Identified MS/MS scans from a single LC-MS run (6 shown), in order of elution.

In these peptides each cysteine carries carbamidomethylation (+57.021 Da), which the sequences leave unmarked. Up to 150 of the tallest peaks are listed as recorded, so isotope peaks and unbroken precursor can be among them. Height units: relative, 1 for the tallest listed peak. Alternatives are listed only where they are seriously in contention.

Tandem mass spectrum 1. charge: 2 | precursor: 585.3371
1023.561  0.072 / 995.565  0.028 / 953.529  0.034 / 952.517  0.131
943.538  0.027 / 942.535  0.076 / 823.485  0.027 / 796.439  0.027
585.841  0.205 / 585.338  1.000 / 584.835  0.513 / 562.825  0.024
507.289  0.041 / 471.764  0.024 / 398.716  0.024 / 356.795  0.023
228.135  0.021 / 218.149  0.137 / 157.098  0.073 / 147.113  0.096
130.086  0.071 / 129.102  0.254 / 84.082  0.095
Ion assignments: 147.113: y1 +K, 218.149: y2 +A, 942.535: y9, 471.764: y9^2+, 507.289: y10^2+ +A, 157.098: b2 +GV, 228.135: b3 +A, 823.485: b9, 952.517: b10 +E, 1023.561: b11 +A, 130.086: y1-NH3, 995.565: y10-H2O, 129.102: a2, 585.338: precursor^2+, 84.082: Imm-K-NH3, 585.841: precursor^2+ isotope, 943.538: y9 isotope
Best hit: GVAPARATVEAK
Match confidence: 0.90
Modifications: none | Monoisotopic mass: 1168.6564 Da | Explained intensity: 79% | Organism: Pseudomonas aeruginosa

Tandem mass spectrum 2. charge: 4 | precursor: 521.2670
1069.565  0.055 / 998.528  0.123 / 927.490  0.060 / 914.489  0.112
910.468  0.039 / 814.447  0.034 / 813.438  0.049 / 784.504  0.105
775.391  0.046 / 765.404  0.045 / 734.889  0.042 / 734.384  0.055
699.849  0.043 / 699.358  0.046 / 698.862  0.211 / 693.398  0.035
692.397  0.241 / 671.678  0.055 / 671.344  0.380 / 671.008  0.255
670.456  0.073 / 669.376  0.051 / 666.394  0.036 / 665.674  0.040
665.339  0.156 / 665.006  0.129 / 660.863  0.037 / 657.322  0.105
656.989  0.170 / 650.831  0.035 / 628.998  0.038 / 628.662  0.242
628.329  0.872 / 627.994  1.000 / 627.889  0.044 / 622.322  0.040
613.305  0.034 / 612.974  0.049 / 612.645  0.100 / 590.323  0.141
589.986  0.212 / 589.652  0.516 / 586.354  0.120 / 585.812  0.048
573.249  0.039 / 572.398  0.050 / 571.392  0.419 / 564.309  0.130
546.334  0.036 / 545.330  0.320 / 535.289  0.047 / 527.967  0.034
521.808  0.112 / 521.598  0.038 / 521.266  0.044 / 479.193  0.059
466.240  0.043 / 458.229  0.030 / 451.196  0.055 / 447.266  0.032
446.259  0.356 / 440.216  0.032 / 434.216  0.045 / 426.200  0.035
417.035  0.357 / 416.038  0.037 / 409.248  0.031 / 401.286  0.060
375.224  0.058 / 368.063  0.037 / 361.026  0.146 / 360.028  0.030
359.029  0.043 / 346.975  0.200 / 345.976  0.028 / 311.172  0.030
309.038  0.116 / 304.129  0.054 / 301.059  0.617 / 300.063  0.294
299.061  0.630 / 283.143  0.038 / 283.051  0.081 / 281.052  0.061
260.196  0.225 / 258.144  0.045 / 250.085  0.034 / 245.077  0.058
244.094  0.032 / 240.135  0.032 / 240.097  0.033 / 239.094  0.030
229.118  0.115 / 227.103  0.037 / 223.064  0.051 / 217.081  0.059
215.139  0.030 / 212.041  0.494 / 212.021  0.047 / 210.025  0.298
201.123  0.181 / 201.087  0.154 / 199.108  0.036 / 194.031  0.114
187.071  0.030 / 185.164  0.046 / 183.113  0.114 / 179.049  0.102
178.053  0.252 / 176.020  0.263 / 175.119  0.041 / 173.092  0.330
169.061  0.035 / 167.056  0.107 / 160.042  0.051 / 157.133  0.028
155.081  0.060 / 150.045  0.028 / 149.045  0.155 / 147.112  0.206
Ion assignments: 147.112: y1 +K, 409.248: y3 +YV, 666.394: y5 +KE, 813.438: y6 +F, 927.490: y7 +N, 998.528: y8 +A, 1069.565: y9 +A, 535.289: y9^2+, 585.812: y10^2+ +T, 698.862: y12^2+ +PE, 466.240: y12^3+, 734.384: y13^2+ +A, 656.989: y17^3+, 229.118: b2 +LD, 910.468: y7-NH3, 201.123: a2, 521.266: precursor^4+, 657.322: y17^3+ isotope, 699.358: y12^2+ isotope, 734.889: y13^2+ isotope, 814.447: y6 isotope
Best hit: LDEEKAPETAANFKEYVK
Match confidence: 0.90
Modifications: none | Monoisotopic mass: 2081.0317 Da | Explained intensity: 11% | Organism: Pseudomonas aeruginosa

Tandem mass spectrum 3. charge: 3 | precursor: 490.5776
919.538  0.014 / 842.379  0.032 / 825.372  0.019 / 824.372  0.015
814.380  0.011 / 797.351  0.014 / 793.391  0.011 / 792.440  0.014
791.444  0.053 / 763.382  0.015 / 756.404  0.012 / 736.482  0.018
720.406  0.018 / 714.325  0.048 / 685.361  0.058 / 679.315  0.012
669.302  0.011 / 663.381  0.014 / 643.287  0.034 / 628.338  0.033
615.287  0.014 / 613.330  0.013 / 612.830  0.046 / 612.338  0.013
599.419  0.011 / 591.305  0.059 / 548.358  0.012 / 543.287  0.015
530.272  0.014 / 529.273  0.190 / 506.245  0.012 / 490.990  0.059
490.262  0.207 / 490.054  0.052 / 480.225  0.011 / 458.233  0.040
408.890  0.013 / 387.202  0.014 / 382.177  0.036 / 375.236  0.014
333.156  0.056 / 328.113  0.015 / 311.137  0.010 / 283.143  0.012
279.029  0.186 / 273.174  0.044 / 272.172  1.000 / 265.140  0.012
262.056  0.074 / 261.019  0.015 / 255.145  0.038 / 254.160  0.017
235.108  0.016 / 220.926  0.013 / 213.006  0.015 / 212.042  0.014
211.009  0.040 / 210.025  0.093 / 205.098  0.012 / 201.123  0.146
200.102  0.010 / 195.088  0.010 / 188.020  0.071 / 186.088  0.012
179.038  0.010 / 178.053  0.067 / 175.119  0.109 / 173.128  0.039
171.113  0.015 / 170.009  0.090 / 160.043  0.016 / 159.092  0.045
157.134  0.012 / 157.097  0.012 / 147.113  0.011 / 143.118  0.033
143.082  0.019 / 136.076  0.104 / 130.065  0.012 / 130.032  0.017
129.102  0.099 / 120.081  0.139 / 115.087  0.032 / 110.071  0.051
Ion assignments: 175.119: y1 +R, 272.172: y2 +P, 387.202: y3 +D, 458.233: y4 +A, 529.273: y5 +A, 265.140: y5^2+, 628.338: y6 +V, 685.361: y7 +G, 756.404: y8 +A, 205.098: b2 +FG, 333.156: b3 +Q, 480.225: b4 +F, 643.287: b5 +Y, 714.325: b6 +A, 842.379: b8 +AG, 254.160: y2-H2O, 255.145: y2-NH3, 824.372: b8-H2O, 115.087: internal AA-CO, 129.102: internal GV-CO, 143.082: internal AA, 143.118: internal VA-CO, 157.097: internal GV, 171.113: internal VA, 186.088: internal GQ, 200.102: internal AAG, 235.108: internal YA, 283.143: internal FY-CO, 311.137: internal FY, 382.177: internal FYA, 120.081: Imm-F, 136.076: Imm-Y, 273.174: y2 isotope, 530.272: y5 isotope
Best hit: FGQFYAAGVAADPR
Match confidence: 0.99
Modifications: none | Monoisotopic mass: 1468.7099 Da | Explained intensity: 56% | Organism: Pseudomonas aeruginosa

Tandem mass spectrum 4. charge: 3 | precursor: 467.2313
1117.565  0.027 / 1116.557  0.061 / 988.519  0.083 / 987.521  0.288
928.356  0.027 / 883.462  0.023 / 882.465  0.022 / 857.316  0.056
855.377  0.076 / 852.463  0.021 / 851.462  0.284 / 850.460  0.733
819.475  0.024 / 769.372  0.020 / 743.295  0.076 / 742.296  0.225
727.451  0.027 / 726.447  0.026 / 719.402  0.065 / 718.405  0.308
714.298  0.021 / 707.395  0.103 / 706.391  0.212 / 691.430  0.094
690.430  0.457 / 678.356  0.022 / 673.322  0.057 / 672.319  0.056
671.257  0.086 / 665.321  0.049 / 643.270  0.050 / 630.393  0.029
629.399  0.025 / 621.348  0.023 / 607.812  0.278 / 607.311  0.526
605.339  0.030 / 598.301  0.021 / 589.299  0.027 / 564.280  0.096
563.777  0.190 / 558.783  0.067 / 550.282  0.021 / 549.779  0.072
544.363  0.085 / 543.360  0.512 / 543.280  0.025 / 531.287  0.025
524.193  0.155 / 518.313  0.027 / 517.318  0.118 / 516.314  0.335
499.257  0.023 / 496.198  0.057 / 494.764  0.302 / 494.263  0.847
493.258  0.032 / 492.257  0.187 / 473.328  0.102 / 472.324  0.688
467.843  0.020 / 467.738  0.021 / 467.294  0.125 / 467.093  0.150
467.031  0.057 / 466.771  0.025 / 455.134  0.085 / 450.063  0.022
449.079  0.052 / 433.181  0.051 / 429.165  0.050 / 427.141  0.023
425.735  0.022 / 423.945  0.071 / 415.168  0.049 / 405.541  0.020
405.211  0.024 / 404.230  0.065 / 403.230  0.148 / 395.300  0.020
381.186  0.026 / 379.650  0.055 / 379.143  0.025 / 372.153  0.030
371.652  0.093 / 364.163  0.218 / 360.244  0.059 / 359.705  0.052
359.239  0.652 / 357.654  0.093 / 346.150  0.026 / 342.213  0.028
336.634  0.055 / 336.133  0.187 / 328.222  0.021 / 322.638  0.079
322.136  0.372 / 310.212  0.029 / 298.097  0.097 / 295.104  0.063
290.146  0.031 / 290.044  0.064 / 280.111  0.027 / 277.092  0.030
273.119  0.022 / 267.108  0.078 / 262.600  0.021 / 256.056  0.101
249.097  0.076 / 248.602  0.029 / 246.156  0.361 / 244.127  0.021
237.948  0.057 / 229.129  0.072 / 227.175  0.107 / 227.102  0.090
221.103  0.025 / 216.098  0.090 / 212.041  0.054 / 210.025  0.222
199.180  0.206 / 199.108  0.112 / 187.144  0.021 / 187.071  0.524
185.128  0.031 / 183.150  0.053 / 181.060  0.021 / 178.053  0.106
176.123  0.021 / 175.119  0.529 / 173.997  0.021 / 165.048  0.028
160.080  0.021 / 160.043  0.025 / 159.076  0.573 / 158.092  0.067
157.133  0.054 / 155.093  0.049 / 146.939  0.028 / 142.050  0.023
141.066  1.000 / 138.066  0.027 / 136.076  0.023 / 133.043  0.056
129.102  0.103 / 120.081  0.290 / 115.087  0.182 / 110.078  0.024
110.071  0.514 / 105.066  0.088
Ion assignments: 175.119: y1 +R, 246.156: y2 +A, 359.239: y3 +I, 472.324: y4 +L, 543.360: y5 +A, 690.430: y6 +F, 850.460: y7 +C, 425.735: y7^2+, 987.521: y8 +H, 494.263: y8^2+, 1116.557: y9 +E, 558.783: y9^2+, 607.311: y10^2+ +P, 405.211: y10^3+, 187.071: b2 +AD, 857.316: b7, 429.165: b7^2+, 928.356: b8 +A, 158.092: y1-NH3, 229.129: y2-NH3, 342.213: y3-NH3, 549.779: y9-H2O^2+, 598.301: y10-H2O^2+, 159.076: a2, 157.133: internal AL-CO, 185.128: internal AL, 199.108: internal PE-CO, 199.180: internal LI-CO, 227.102: internal PE, 227.175: internal LI, 249.097: internal EH-H2O, 267.108: internal EH, 298.097: internal HC, 346.150: internal PEH-H2O, 364.163: internal PEH, 379.143: internal CFA, 427.141: internal EHC, 524.193: internal PEHC, 671.257: internal PEHCF, 742.296: internal PEHCFA, 110.071: Imm-H, 120.081: Imm-F, 133.043: Imm-C(cam), 160.080: a2 isotope, 176.123: y1 isotope, 360.244: y3 isotope, 473.328: y4 isotope, 494.764: y8^2+ isotope, 544.363: y5 isotope, 550.282: y9-H2O^2+ isotope, 607.812: y10^2+ isotope, 691.430: y6 isotope, 743.295: internal PEHCFA isotope, 851.462: y7 isotope, 852.463: y7 2nd isotope, 988.519: y8 isotope, 1117.565: y9 isotope
Best hit: ADPEHCFALIAR
Match confidence: 0.99
Modifications: only the fixed ones | Monoisotopic mass: 1398.6714 Da | Explained intensity: 61% | Organism: Pseudomonas aeruginosa

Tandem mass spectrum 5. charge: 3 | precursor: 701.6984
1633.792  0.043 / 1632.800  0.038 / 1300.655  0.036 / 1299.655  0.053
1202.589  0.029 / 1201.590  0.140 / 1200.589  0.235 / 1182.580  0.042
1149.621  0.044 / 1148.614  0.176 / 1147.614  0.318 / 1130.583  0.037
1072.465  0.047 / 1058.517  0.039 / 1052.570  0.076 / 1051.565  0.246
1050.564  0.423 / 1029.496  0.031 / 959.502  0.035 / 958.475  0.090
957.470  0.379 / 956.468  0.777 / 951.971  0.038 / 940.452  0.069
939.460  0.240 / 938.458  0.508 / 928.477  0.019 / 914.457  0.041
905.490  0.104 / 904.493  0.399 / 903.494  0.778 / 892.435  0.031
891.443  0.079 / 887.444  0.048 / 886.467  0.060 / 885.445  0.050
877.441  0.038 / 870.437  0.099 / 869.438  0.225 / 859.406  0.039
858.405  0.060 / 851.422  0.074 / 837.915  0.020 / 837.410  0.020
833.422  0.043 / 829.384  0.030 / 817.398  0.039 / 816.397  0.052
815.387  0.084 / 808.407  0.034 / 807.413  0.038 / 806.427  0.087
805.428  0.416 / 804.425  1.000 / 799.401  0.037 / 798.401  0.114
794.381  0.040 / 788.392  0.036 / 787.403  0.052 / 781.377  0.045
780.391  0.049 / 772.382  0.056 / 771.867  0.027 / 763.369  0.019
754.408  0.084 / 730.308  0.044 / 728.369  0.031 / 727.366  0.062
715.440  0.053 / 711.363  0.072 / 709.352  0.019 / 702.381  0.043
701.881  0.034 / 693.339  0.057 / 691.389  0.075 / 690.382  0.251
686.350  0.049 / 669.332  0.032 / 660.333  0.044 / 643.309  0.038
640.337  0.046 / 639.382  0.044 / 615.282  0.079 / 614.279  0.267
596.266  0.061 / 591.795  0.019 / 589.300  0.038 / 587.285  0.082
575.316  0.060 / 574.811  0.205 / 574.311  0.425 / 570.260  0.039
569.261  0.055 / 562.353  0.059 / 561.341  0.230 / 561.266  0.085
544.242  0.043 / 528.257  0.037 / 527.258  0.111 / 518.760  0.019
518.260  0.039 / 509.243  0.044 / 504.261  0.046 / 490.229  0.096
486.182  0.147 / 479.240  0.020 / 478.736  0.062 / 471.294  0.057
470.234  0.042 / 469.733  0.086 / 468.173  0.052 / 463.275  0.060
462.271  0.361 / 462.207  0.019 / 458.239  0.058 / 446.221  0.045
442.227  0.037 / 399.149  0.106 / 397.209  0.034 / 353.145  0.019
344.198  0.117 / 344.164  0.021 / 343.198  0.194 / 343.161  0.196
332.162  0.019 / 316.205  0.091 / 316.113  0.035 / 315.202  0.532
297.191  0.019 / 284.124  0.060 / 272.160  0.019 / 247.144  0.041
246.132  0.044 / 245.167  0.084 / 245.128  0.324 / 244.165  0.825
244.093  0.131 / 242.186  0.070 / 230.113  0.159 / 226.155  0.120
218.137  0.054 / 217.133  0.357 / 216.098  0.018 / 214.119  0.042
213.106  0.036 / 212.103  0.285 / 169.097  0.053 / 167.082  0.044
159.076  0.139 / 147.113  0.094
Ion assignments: 147.113: y1 +K, 244.165: y2 +P, 315.202: y3 +A, 462.271: y4 +F, 561.341: y5 +V, 690.382: y6 +E, 804.425: y7 +N, 903.494: y8 +V, 1050.564: y9 +F, 1147.614: y10 +P, 574.311: y10^2+, 1632.800: y15, 159.076: b2 +AS, 230.113: b3 +A, 343.198: b4 +L, 471.294: b5 +K, 639.382: b7 +PA, 754.408: b8 +D, 869.438: b9 +D, 956.468: b10 +S, 478.736: b10^2+, 1200.589: b12 +PF, 1299.655: b13 +V, 226.155: y2-H2O, 297.191: y3-H2O, 787.403: y7-NH3, 886.467: y8-NH3, 1130.583: y10-NH3, 928.477: y17-H2O^2+, 212.103: b3-H2O, 851.422: b9-H2O, 938.458: b10-H2O, 469.733: b10-H2O^2+, 518.260: b11-H2O^2+, 1182.580: b12-H2O, 591.795: b12-H2O^2+, 763.369: b15-NH3^2+, 169.097: internal PA, 214.119: internal VN, 216.098: internal NE-CO, 217.133: internal PF-CO, 242.186: internal LK, 244.093: internal NE, 245.128: internal PF, 247.144: internal FV, 272.160: internal SAL, 284.124: internal PAD, 332.162: internal SPF, 343.161: internal VNE, 344.198: internal PFV, 399.149: internal PADD, 442.227: internal VNEV, 458.239: internal PFVN, 486.182: internal PADDS, 490.229: internal FVNE, 587.285: internal PFVNE, 686.350: internal PFVNEV, 213.106: b3-H2O isotope, 218.137: internal PF-CO isotope, 245.167: y2 isotope, 246.132: internal PF isotope, 316.205: y3 isotope, 344.164: internal VNE isotope, 463.275: y4 isotope, 470.234: b10-H2O^2+ isotope, 479.240: b10^2+ isotope, 518.760: b11-H2O^2+ isotope, 574.811: y10^2+ isotope, 575.316: y10^2+ 2nd isotope, 691.389: y6 isotope, 805.428: y7 isotope, 806.427: y7 2nd isotope, 870.437: b9 isotope, 904.493: y8 isotope, 905.490: y8 2nd isotope, 939.460: b10-H2O isotope, 957.470: b10 isotope, 958.475: b10 2nd isotope, 1051.565: y9 isotope, 1052.570: y9 2nd isotope, 1148.614: y10 isotope, 1149.621: y10 2nd isotope, 1201.590: b12 isotope, 1202.589: b12 2nd isotope, 1300.655: b13 isotope, 1633.792: y15 isotope
Best hit: ASALKPADDSPFVNEVFAPK
Match confidence: 0.99
Modifications: none | Monoisotopic mass: 2102.0684 Da | Explained intensity: 82% | Organism: Pseudomonas aeruginosa

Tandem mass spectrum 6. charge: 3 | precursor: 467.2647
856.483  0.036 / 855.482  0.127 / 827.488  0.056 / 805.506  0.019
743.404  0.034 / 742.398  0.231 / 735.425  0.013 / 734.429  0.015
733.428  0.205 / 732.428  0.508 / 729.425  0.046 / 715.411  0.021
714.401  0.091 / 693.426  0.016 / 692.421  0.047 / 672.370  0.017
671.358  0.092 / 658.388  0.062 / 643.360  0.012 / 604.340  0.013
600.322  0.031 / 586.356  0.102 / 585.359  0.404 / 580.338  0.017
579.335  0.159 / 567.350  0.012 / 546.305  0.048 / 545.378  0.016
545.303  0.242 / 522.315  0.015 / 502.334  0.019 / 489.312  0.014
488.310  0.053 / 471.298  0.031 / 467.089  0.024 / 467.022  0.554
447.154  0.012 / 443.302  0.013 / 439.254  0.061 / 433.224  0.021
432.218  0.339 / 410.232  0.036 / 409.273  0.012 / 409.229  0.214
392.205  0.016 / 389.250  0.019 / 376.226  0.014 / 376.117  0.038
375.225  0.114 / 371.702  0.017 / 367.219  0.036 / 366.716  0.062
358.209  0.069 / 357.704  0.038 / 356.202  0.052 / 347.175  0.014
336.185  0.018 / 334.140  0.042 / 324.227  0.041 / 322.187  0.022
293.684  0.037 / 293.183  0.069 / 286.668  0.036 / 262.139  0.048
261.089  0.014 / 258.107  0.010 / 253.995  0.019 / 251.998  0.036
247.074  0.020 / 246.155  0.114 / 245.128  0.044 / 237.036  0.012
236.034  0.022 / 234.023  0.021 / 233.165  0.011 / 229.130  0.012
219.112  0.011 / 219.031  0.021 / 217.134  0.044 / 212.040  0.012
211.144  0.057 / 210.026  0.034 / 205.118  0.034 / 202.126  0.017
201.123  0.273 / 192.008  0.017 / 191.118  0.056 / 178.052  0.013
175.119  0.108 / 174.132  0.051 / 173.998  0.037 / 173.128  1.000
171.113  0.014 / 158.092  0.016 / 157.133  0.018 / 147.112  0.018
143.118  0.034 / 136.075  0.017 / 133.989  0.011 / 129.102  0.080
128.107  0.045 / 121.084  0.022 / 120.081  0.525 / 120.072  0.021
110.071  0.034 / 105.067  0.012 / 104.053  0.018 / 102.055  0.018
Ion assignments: 175.119: y1 +R, 246.155: y2 +A, 432.218: y4 +GE, 545.303: y5 +L, 658.388: y6 +L, 729.425: y7 +A, 356.202: b3 +ARQ, 600.322: b5 +PF, 671.358: b6 +A, 336.185: b6^2+, 742.398: b7 +A, 371.702: b7^2+, 855.482: b8 +L, 158.092: y1-NH3, 229.130: y2-NH3, 714.401: a7, 827.488: a8, 258.107: internal GEA, 102.055: Imm-E, 120.081: Imm-F, 121.084: Imm-F isotope, 433.224: y4 isotope, 546.305: y5 isotope, 715.411: a7 isotope, 743.404: b7 isotope, 856.483: b8 isotope
Best hit: ARQPFAALLGEAR
Match confidence: 0.99
Modifications: none | Monoisotopic mass: 1398.7732 Da | Explained intensity: 30% | Organism: Pseudomonas aeruginosa

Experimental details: organism=Pseudomonas aeruginosa PAO1. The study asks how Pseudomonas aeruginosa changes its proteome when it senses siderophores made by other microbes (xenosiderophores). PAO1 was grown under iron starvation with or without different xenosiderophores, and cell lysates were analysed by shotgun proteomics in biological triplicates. Cells lysed by sonication; protein precipitated with ammonium acetate in methanol, reduced, alkylated and digested with trypsin; nanoLC-MS/MS on an EASY-nLC 1000 with a Q Exactive Plus, label-free shotgun proteomics. Experimental condition: strain: PAO1; material: cell lysate; medium: iron-starvation medium. The protein sample was treated with trypsin for digestion.